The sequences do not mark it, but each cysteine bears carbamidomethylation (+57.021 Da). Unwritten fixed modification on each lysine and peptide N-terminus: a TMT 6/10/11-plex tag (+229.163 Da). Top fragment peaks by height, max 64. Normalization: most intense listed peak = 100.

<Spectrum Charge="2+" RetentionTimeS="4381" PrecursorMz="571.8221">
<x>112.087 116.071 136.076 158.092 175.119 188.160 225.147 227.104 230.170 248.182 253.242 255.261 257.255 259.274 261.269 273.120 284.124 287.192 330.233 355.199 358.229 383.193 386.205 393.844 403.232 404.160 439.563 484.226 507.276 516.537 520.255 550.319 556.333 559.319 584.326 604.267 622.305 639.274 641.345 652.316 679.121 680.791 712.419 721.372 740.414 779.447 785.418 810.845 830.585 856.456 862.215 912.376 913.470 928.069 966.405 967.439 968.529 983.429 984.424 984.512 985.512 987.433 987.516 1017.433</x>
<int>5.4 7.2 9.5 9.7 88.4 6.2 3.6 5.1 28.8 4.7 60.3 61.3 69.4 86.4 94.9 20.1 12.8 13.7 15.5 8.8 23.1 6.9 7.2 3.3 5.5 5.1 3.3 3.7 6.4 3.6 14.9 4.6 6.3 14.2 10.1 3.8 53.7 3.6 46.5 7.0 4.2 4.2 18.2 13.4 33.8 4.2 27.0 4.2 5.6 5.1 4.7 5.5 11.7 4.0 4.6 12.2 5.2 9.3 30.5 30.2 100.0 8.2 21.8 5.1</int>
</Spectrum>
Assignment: GAPEGVLDR (confidence 0.99)
PTMs: only the fixed ones
Formula: C46[13C]4H84N13[15N]O16
Calculated monoisotopic mass: 1141.6294 Da
Matched intensity: 33%
Cleavages seen: 6 of 8
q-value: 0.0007
Protein: Calcium-transporting ATPase (MGAL_10B034809, A0A8B6G4E0)
Position in protein: 516-524
Species: Mytilus galloprovincialis
Measured neutral mass: 1141.630 Da
Fragment ions: 175.119 -> y1+ | 403.232 -> y3+ | 559.319 -> y5+ | 785.418 -> y7+ | 856.456 -> y8+ | 287.192 -> b1+ | 358.229 -> b2+ | 584.326 -> b4+ | 641.345 -> b5+ | 740.414 -> b6+ | 968.529 -> b8+ | 158.092 -> y1-NH3+ | 273.120 -> y2-NH3+ | 386.205 -> y3-NH3+ | 330.233 -> a2+ | 556.333 -> a4+ | 712.419 -> a6+ | 284.124 -> internal-PEG | 383.193 -> internal-PEGV | 112.087 -> immonium R-NH3 | 230.170 -> intact tag

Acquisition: Material from Mytilus galloprovincialis was analysed. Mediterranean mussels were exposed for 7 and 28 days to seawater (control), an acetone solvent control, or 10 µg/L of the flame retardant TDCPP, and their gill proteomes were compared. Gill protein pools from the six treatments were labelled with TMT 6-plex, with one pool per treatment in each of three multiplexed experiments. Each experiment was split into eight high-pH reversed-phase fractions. Proteins were subjected to digestion with trypsin. Spectra were acquired on LTQ Orbitrap Elite.